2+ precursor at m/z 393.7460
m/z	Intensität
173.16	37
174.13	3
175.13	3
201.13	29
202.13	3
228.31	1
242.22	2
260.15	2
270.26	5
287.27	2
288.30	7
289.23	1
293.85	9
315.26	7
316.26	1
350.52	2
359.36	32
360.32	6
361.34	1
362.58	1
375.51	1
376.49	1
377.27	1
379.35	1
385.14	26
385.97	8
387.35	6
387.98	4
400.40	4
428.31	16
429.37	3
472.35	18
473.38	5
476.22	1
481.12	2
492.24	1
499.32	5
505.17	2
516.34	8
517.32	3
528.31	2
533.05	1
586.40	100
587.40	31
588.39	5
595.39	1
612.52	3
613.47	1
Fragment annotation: 173.16 a2; 175.13 y1; 201.13 b2; 270.26 y2-H2O; 288.30 y2; 293.85 y5^2; 315.26 b3; 359.36 y3; 360.32 y3 isotope; 428.31 b4; 429.37 b4 isotope; 472.35 y4; 473.38 y4 isotope; 499.32 b5; 586.40 y5; 587.40 y5 isotope; 612.52 b6; 613.47 b6 isotope
Match: SLNIALR
Confidence in the match: 90%
Other candidates: SLSVPKR, probability 5%
Mods: none
Formula: C34H63N11O10
Calculated monoisotopic mass: 785.4759 Da
Bond coverage: 5 of 6
Protein's organism: Leishmania infantum

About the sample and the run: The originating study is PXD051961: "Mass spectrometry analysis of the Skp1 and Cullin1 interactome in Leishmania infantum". The origin of the sample is Leishmania infantum. Protease: trypsin. Fragmentation was carried out by CID, with LTQ Orbitrap Velos as the instrument. Fragments were measured at unit resolution, so match them within 0.5 m/z.